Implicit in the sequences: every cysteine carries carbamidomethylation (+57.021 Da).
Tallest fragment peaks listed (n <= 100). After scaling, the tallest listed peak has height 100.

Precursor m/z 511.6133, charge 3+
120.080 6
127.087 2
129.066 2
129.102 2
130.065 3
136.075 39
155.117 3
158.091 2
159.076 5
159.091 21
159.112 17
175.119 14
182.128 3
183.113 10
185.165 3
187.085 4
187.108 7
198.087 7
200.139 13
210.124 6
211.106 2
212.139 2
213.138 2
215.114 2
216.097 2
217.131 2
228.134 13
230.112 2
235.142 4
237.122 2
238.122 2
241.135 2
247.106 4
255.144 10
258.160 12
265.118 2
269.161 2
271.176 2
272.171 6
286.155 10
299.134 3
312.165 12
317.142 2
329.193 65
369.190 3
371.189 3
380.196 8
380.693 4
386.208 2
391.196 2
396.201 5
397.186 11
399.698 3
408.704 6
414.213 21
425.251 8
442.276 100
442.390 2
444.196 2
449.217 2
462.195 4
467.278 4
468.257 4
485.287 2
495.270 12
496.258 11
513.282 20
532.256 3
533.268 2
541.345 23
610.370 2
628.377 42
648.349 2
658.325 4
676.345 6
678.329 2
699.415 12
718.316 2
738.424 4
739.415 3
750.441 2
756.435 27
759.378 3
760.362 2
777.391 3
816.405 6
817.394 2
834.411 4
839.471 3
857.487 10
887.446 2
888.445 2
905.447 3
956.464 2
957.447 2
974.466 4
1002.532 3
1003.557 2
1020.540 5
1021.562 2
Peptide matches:
  QVWVYTGASVLGPR: 99%
Elemental formula: C71H109N19O19 | Theoretical neutral mass: 1531.8147 Da | Bonds covered: 12 of 13 | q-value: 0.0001 | Measured neutral mass: 1531.818 Da
Fragment annotation:
y4: 442.276
y3: 329.193
y6: 628.377
imm. Y: 136.075
y8: 756.435
y5: 541.345
imm. W: 159.091
b3: 414.213
b4: 513.282
internal SV-28: 159.112
y1: 175.119
a2: 200.139
b2: 228.134
y3-17: 312.165
b4-18: 495.270
y7: 699.415
internal VW-28: 258.160
b3-17: 397.186
b4-17: 496.258
internal VW: 286.155
y9: 857.487
y2-17: 255.144
y4-17: 425.251
internal SV: 187.108
internal GAS-18: 198.087
b5: 676.345
y2: 272.171
b2-18: 210.124
b7-18: 816.405
b3-18: 396.201
internal TG: 159.076
y10: 1020.540
y8-18: 738.424
internal YT-18: 247.106
b9-18: 974.466
b7: 834.411
b6: 777.391
y10-18: 1002.532
y9-18: 839.471
b6-18: 759.378
b8: 905.447
y8-17: 739.415
y1-17: 158.091
internal YT: 265.118
internal GA: 129.066
a5: 648.349
a4: 485.287
y5^2: 271.176
internal GAS: 216.097
b8-18 isotope: 888.445
y6-18: 610.370
internal TGA: 230.112
b6-17: 760.362
internal WVY: 449.217
b8-18: 887.446
b2-17: 211.106
internal YT-28: 237.122

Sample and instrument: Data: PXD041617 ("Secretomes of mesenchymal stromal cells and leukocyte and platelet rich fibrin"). Sampled organism(s): Homo sapiens. Sample details: material: L-PRF conditioned medium; extract: conditioned medium, 3 kDa ultrafiltration. Protease for the digest: trypsin. Instrument = LTQ Orbitrap Elite; fragmentation = HCD.